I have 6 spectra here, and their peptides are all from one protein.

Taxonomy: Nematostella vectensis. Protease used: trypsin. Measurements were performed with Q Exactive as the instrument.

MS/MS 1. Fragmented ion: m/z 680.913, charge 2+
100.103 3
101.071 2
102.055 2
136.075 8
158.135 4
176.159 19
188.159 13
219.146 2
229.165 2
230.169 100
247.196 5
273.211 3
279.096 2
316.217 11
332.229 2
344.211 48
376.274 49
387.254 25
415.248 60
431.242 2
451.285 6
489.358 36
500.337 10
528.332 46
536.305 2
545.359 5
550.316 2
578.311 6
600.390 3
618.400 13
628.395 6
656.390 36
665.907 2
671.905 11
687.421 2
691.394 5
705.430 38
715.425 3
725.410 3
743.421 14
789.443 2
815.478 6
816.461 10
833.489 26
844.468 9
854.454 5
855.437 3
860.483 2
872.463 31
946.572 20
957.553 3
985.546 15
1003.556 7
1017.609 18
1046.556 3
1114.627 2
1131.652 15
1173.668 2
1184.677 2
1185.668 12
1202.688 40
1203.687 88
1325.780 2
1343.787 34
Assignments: 376.27 (y1 +K[TMT6plex]), 489.36 (y2 +L), 618.40 (y3 +E), 705.43 (y4 +S), 833.49 (y5 +Q), 946.57 (y6 +L), 1017.61 (y7 +A), 344.21 (b1 +[TMT6plex]-N), 415.25 (b2 +A), 528.33 (b3 +L), 656.39 (b4 +Q), 743.42 (b5 +S), 872.46 (b6 +E), 985.55 (b7 +L), 600.39 (y3-H2O), 687.42 (y4-H2O), 815.48 (y5-H2O), 816.46 (y5-NH3), 725.41 (b5-H2O), 854.45 (b6-H2O), 855.44 (b6-NH3), 316.22 (a1), 387.25 (a2), 500.34 (a3), 628.40 (a4), 715.43 (a5), 844.47 (a6), 957.55 (a7), 671.91 (precursor-H2O^2), 101.07 (imm Q), 102.06 (imm E), 230.17 (tag ion)
First choice: [TMT6plex]-NALQSELK[TMT6plex]
Chance of being right: 0.99

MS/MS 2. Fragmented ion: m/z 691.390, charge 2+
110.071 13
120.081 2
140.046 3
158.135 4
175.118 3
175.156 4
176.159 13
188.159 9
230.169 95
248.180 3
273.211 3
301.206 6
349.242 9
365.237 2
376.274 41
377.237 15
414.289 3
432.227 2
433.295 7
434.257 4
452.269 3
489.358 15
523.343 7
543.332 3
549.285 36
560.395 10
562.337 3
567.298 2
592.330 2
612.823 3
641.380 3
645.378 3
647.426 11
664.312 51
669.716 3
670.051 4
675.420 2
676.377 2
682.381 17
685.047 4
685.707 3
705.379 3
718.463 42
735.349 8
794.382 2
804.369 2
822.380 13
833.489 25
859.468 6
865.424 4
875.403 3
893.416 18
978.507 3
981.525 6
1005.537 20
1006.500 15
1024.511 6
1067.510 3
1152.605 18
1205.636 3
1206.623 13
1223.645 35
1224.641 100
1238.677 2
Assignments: 376.27 (y1 +K[TMT6plex]), 489.36 (y2 +L), 560.40 (y3 +A), 647.43 (y4 +S), 718.46 (y5 +A), 833.49 (y6 +D), 1005.54 (y8 +GD), 377.24 (b1 +[TMT6plex]-F), 434.26 (b2 +G), 549.29 (b3 +D), 664.31 (b4 +D), 735.35 (b5 +A), 822.38 (b6 +S), 893.42 (b7 +A), 1006.50 (b8 +L), 804.37 (b6-H2O), 875.40 (b7-H2O), 349.24 (a1), 794.38 (a6), 865.42 (a7), 978.51 (a8), 682.38 (precursor-H2O^2), 120.08 (imm F), 230.17 (tag ion)
First choice: [TMT6plex]-FGDDASALK[TMT6plex]
Chance of being right: 0.99

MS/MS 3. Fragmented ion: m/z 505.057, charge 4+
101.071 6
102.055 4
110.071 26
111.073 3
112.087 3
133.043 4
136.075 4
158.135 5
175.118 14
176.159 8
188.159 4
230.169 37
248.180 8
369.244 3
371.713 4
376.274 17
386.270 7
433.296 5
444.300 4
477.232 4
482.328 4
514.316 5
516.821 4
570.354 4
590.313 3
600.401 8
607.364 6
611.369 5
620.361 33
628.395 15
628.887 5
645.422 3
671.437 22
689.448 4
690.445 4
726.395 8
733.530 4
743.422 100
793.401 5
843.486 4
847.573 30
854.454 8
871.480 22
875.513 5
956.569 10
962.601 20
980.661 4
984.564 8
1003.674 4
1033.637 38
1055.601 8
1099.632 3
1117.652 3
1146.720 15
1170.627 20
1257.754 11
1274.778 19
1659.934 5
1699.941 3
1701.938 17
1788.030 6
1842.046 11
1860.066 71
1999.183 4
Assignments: 376.27 (y1 +K[TMT6plex]), 733.53 (y2 +K[TMT6plex]), 847.57 (y3 +N), 962.60 (y4 +D), 1033.64 (y5 +A), 1146.72 (y6 +L), 1274.78 (y7 +Q), 386.27 (b1 +[TMT6plex]-R), 628.40 (b3 +LE), 743.42 (b4 +D), 871.48 (b5 +Q), 984.56 (b6 +L), 1055.60 (b7 +A), 1170.63 (b8 +D), 1257.75 (y7-NH3), 628.89 (y7-H2O^2), 482.33 (b2-NH3), 611.37 (b3-NH3), 726.40 (b4-NH3), 854.45 (b5-NH3), 600.40 (a3), 843.49 (a5), 956.57 (a6), 101.07 (imm Q), 102.06 (imm E), 112.09 (imm R-NH3), 230.17 (tag ion)
First choice: [TMT6plex]-RLEDQLADNK[TMT6plex]K[TMT6plex]
Chance of being right: 0.99

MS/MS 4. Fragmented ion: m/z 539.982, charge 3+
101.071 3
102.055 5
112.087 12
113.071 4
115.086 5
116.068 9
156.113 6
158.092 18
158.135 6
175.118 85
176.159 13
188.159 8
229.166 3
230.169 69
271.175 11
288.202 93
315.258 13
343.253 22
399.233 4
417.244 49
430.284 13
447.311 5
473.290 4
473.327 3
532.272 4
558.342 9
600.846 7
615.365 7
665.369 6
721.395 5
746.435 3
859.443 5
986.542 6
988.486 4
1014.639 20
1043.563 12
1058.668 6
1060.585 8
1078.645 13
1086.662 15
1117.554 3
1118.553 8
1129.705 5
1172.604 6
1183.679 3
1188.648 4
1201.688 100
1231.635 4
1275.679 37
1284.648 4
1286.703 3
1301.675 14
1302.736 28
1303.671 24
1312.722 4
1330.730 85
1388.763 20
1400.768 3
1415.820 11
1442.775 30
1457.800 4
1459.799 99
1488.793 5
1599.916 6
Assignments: 175.12 (y1 +R), 288.20 (y2 +L), 417.24 (y3 +E), 532.27 (y4 +D), 1060.59 (y7 +GNK[TMT6plex]), 1188.65 (y8 +Q), 1275.68 (y9 +S), 343.25 (b1 +[TMT6plex]-L), 430.28 (b2 +S), 558.34 (b3 +Q), 615.37 (b4 +G), 1086.66 (b6 +NK[TMT6plex]), 1201.69 (b7 +D), 1330.73 (b8 +E), 158.09 (y1-NH3), 271.18 (y2-NH3), 399.23 (y3-H2O), 986.54 (y6-NH3), 1043.56 (y7-NH3), 1183.68 (b7-H2O), 1312.72 (b8-H2O), 315.26 (a1), 1058.67 (a6), 1302.74 (a8), 473.29 (internal K[TMT6plex]D), 101.07 (imm Q), 102.06 (imm E), 112.09 (imm R-NH3), 230.17 (tag ion)
First choice: [TMT6plex]-LSQGNK[TMT6plex]DELR
Chance of being right: 0.99

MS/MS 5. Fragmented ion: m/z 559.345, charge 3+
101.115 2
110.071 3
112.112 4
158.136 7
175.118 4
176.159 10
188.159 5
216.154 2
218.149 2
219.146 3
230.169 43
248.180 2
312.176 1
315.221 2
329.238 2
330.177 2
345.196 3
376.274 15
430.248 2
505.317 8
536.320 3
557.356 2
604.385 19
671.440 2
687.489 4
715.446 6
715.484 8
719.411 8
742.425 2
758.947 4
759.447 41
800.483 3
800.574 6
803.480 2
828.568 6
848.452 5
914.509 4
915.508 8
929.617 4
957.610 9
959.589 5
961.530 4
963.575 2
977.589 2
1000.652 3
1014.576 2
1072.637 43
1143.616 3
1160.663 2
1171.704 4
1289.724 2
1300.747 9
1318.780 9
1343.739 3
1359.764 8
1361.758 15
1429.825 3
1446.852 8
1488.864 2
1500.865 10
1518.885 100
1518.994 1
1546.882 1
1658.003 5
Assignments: 376.27 (y1 +K[TMT6plex]), 505.32 (y2 +E), 604.39 (y3 +V), 719.41 (y4 +D), 848.45 (y5 +E), 961.53 (y6 +L), 715.48 (b2 +[TMT6plex]-QK[TMT6plex]), 828.57 (b3 +L), 957.61 (b4 +E), 1072.64 (b5 +D), 1171.70 (b6 +V), 1300.75 (b7 +E), 687.49 (a2), 800.57 (a3), 929.62 (a4), 230.17 (tag ion)
First choice: [TMT6plex]-QK[TMT6plex]LEDVEK[TMT6plex]
Chance of being right: 0.99

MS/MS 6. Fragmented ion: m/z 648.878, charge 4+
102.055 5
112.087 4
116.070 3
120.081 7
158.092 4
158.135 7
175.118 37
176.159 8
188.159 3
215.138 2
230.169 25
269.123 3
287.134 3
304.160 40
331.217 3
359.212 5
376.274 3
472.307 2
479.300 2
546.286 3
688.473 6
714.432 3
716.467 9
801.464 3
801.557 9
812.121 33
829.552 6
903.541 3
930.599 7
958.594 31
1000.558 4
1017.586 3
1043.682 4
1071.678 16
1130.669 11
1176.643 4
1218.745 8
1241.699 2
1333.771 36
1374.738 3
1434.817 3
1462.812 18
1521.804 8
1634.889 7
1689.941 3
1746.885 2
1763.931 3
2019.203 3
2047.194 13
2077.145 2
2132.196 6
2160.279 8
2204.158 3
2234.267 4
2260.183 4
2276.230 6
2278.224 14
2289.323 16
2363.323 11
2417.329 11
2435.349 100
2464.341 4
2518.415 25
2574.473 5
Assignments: 175.12 (y1 +R), 304.16 (y2 +E), 546.29 (y4 +LE), 903.54 (y5 +K[TMT6plex]), 1017.59 (y6 +N), 1130.67 (y7 +L), 1374.74 (y9 +DE), 1521.80 (y10 +F), 1634.89 (y11 +I), 1763.93 (y12 +E), 2234.27 (y14 +K[TMT6plex]I), 359.21 (b1 +[TMT6plex]-E), 716.47 (b2 +K[TMT6plex]), 829.55 (b3 +I), 958.59 (b4 +E), 1071.68 (b5 +I), 1218.75 (b6 +F), 1333.77 (b7 +D), 1462.81 (b8 +E), 1689.94 (b10 +LN), 2047.19 (b11 +K[TMT6plex]), 2160.28 (b12 +L), 2289.32 (b13 +E), 158.09 (y1-NH3), 287.13 (y2-NH3), 1000.56 (y6-NH3), 1241.70 (y8-H2O), 331.22 (a1), 688.47 (a2), 801.56 (a3), 930.60 (a4), 1043.68 (a5), 1434.82 (a8), 2019.20 (a11), 472.31 (internal NK[TMT6plex]), 714.43 (internal ELNK[TMT6plex]), 102.06 (imm E), 112.09 (imm R-NH3), 120.08 (imm F), 230.17 (tag ion)
First choice: [TMT6plex]-EK[TMT6plex]IEIFDELNK[TMT6plex]LEER
Chance of being right: 0.99

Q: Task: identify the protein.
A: Uncharacterized protein (NEMVEDRAFT_v1g246748, A7SQE6).